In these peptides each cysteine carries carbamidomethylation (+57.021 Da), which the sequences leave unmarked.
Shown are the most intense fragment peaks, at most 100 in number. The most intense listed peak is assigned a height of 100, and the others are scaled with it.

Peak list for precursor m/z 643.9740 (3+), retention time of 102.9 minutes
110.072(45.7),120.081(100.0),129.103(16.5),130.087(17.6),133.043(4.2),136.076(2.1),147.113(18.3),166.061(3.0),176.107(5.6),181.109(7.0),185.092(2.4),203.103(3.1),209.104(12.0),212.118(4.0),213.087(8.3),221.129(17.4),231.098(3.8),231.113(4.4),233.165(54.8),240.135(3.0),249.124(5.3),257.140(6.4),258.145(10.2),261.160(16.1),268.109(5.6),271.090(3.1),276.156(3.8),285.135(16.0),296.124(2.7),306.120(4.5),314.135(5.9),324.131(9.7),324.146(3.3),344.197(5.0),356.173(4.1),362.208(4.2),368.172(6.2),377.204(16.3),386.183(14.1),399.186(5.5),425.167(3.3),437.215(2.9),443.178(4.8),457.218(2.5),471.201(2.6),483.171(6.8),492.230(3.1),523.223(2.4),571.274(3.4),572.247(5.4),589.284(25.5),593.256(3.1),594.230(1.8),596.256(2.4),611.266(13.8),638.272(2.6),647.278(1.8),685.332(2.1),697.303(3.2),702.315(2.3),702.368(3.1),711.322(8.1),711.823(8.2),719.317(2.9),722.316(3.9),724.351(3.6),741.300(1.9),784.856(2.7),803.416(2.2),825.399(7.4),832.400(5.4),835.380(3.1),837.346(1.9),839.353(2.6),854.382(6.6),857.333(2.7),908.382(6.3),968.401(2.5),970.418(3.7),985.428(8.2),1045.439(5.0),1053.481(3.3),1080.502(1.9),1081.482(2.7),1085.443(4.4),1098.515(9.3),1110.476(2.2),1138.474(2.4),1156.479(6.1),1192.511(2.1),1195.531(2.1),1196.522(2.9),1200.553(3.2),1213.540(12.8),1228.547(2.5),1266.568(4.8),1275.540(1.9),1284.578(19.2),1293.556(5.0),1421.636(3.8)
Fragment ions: nothing assigned
Shortlist: unknown

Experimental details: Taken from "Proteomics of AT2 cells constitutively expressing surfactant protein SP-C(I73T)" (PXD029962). Species: Mus musculus. Experimental condition: strain: C57BL/6J; material: isolated lung alveolar type 2 cells; genotype: Sftpc I73T knock-in with Emc3 deletion in AT2 cells (I73T/CreERT;Emc3 flox/flox). Proteins were cut into peptides with trypsin. For these measurements the instrument was Q Exactive HF and fragmentation was done by HCD.